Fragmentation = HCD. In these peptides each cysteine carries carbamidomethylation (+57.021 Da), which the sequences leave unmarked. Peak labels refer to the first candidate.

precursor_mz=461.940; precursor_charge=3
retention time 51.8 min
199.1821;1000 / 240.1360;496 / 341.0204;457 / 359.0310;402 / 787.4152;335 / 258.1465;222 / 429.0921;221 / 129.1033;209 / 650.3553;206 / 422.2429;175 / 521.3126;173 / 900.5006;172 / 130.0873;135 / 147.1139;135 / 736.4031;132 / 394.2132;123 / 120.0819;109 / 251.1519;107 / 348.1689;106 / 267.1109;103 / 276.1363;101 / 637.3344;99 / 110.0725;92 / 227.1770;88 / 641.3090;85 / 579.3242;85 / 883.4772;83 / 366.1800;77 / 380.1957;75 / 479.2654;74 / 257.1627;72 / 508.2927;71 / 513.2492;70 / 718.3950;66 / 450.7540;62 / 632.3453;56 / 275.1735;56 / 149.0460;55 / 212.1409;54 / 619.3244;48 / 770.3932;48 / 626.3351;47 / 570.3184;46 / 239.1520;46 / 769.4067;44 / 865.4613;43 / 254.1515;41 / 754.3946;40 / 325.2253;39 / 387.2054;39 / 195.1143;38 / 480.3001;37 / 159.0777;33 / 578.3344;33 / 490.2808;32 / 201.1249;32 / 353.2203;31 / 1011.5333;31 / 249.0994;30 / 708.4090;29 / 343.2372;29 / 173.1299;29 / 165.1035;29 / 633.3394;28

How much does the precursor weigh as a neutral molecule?
1382.798 Da [(m/z − 1.00728) × 3].

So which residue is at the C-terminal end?
Lysine (K).

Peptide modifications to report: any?
No reportable modification.

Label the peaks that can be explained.
147.1139: y1; 275.1735: y2; 422.2429: y3; 521.3126: y4; 650.3553: y5; 787.4152: y6; 394.2132: y6++; 900.5006: y7; 450.7540: y7++; 579.3242: y10++; 227.1770: b2; 129.1033: y1-H2O; 130.0873: y1-NH3; 257.1627: y2-H2O; 258.1465: y2-NH3; 632.3453: y5-H2O; 769.4067: y6-H2O; 770.3932: y6-NH3; 883.4772: y7-NH3; 570.3184: y10-H2O++; 199.1821: a2; 159.0777: GT internal; 173.1299: TV-CO internal; 201.1249: TV internal; 249.0994: HE-H2O internal; 251.1519: LH internal; 267.1109: HE internal; 276.1363: FQ internal; 348.1689: HEV-H2O internal; 366.1800: HEV internal; 380.1957: LHE internal; 479.2654: VLHE internal; 513.2492: HEVF internal; 110.0725: imm(H); 120.0819: imm(F)

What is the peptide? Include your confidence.
  LIGTVLHEVFQK (almost certain)

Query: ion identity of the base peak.
m/z 199.1821 represents a2, namely the first 2 residues (LI), charge 1+, minus CO.

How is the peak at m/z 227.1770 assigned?
That's b2 at m/z 227.1770, in other words the first 2 residues (LI), charge 1+.